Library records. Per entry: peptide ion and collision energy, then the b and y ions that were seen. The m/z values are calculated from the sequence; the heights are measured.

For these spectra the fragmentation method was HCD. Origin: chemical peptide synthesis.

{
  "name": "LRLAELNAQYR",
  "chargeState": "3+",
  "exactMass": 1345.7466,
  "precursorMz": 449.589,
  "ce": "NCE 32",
  "peak_list": {"175.119": [24.0, "y1"],"269.143": [1.0, "y4++"],"270.192": [10.0, "b2"],"292.182": [4.0, "b5++"],"338.182": [38.0, "y2"],"383.277": [8.0, "b3"],"441.264": [2.0, "b8++"],"454.314": [26.0, "b4"],"466.241": [32.0, "y3"],"537.278": [49.0, "y4"],"583.356": [100.0, "b5"],"651.321": [33.0, "y5"],"696.440": [19.0, "b6"],"764.405": [2.0, "y6"],"810.483": [10.0, "b7"],"881.520": [2.0, "b8"]}
}

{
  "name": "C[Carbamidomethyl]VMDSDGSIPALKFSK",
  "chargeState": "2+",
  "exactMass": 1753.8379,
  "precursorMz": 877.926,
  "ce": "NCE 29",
  "peak_list": {"147.113": [5.0, "y1"],"234.145": [10.0, "y2"],"260.106": [71.0, "b2"],"381.213": [20.0, "y3"],"391.147": [16.0, "b3"],"506.174": [19.0, "b4"],"509.308": [21.0, "y4"],"593.206": [4.0, "b5"],"622.392": [8.0, "y5"],"625.343": [4.0, "y12++"],"682.856": [4.0, "y13++"],"693.429": [2.0, "y6"],"708.233": [7.0, "b6"],"748.377": [12.0, "y14++"],"765.254": [2.0, "b7"],"790.482": [100.0, "y7"],"797.911": [2.0, "y15++"],"852.286": [7.0, "b8"],"903.566": [10.0, "y8"],"965.370": [5.0, "b9"],"990.598": [6.0, "y9"],"1047.620": [24.0, "y10"],"1162.647": [15.0, "y11"],"1249.679": [24.0, "y12"],"1364.706": [23.0, "y13"],"1495.746": [25.0, "y14"],"1521.708": [2.0, "b14"]}
}

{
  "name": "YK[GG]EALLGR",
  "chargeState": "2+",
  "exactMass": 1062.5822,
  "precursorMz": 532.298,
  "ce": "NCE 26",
  "peak_list": {"175.119": [5.0, "y1"],"232.140": [15.0, "y2"],"345.224": [13.0, "y3"],"406.208": [22.0, "b2"],"450.767": [22.0, "y7++"],"458.309": [13.0, "y4"],"529.346": [29.0, "y5"],"535.251": [10.0, "b3"],"606.288": [4.0, "b4"],"658.388": [100.0, "y6"],"719.372": [6.0, "b5"],"832.456": [7.0, "b6"],"889.478": [2.0, "b7"],"900.526": [10.0, "y7"]}
}

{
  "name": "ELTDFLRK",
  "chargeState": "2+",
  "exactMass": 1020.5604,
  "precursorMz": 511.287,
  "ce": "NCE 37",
  "peak_list": {"147.113": [31.0, "y1"],"243.134": [35.0, "b2"],"282.187": [7.0, "y4++"],"303.214": [11.0, "y2"],"339.700": [7.0, "y5++"],"390.224": [12.0, "y6++"],"416.298": [22.0, "y3"],"446.766": [5.0, "y7++"],"563.366": [69.0, "y4"],"678.393": [52.0, "y5"],"779.441": [100.0, "y6"],"892.525": [4.0, "y7"]}
}

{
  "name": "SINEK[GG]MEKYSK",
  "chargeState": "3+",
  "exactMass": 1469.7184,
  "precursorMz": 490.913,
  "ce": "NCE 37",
  "peak_list": {"147.113": [67.0, "y1"],"201.123": [56.0, "b2"],"234.145": [100.0, "y2"],"315.166": [13.0, "b3"],"397.208": [72.0, "y3"],"514.266": [16.0, "y7++"],"525.303": [47.0, "y4"],"578.787": [17.0, "y8++"],"635.808": [33.0, "y9++"],"654.346": [49.0, "y5"],"785.386": [100.0, "y6"],"1027.524": [39.0, "y7"]}
}

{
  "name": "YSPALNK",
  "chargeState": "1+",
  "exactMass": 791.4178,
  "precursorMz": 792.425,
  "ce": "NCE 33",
  "peak_list": {"147.113": [4.0, "y1"],"251.103": [7.0, "b2"],"261.156": [49.0, "y2"],"348.155": [4.0, "b3"],"374.240": [32.0, "y3"],"419.193": [25.0, "b4"],"445.277": [8.0, "y4"],"532.277": [14.0, "b5"],"542.330": [100.0, "y5"],"629.362": [14.0, "y6"],"646.320": [5.0, "b6"]}
}

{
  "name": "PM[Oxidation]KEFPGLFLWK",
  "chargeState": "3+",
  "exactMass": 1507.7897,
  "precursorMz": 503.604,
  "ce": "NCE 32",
  "peak_list": {"147.113": [41.0, "y1"],"245.095": [30.0, "b2"],"251.620": [1.0, "b4++"],"297.176": [7.0, "y4++"],"325.154": [22.0, "b5++"],"333.192": [100.0, "y2"],"353.718": [2.0, "y5++"],"373.190": [20.0, "b3"],"373.681": [12.0, "b6++"],"402.191": [9.0, "b7++"],"430.755": [90.0, "y7++"],"446.276": [47.0, "y3"],"458.733": [22.0, "b8++"],"502.233": [25.0, "b4"],"532.268": [14.0, "b9++"],"588.810": [4.0, "b10++"],"593.345": [88.0, "y4"],"632.858": [8.0, "y10++"],"649.301": [33.0, "b5"],"681.849": [1.0, "b11++"],"706.429": [26.0, "y5"],"763.450": [90.0, "y6"],"803.376": [10.0, "b7"],"860.503": [54.0, "y7"],"916.460": [9.0, "b8"],"1007.571": [6.0, "y8"],"1063.528": [7.0, "b9"],"1136.614": [3.0, "y9"],"1176.612": [3.0, "b10"]}
}

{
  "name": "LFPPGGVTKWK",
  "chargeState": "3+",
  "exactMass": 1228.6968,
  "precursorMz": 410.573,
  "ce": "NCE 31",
  "peak_list": {"147.113": [19.0, "y1"],"261.160": [15.0, "b2"],"281.671": [1.0, "y4++"],"333.192": [24.0, "y2"],"359.716": [1.0, "y6++"],"388.227": [5.0, "y7++"],"436.753": [100.0, "y8++"],"461.287": [6.0, "y3"],"485.279": [70.0, "y9++"],"558.814": [4.0, "y10++"],"562.335": [15.0, "y4"],"718.425": [8.0, "y6"],"775.446": [41.0, "y7"],"872.499": [55.0, "y8"]}
}